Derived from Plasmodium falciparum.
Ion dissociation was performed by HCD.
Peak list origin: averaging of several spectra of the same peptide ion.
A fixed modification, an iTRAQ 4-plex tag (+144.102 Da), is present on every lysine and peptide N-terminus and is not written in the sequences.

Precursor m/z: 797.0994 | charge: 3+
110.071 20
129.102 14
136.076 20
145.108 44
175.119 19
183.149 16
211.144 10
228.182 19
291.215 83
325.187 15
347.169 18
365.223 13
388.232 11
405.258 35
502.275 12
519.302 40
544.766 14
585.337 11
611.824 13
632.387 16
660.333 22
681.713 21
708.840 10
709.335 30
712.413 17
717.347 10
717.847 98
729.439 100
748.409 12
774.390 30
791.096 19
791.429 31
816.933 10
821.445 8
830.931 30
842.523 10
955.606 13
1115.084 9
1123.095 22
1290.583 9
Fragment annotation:
- 145.108: whole tag
- 183.149: internal LP-28
- 211.144: internal LP
- 291.215: y1
- 325.187: internal PLN
- 347.169: b2
- 365.223: y5(2+)
- 388.232: y2-17
- 405.258: y2
- 502.275: y3-17
- 519.302: y3
- 632.387: y4
- 660.333: b8(2+)
- 681.713: y14(3+)
- 708.840: b9-18(2+)
- 709.335: b9-17(2+)
- 712.413: y5-17
- 717.847: b9(2+)
- 729.439: y5
- 748.409: b4
- 774.390: b10(2+)
- 791.096: parent-18(3+)
- 791.429: parent-17(3+)
- 821.445: y12(2+)
- 830.931: b11(2+)
- 842.523: y6
- 955.606: y7
Candidate peptides:
1. SDKEWNRDDLLPLNNK | confident
Modified residues: only the fixed ones
Molecular formula: C96[13C]9H169N28[15N]3O32
Calculated mass: 2388.2763 Da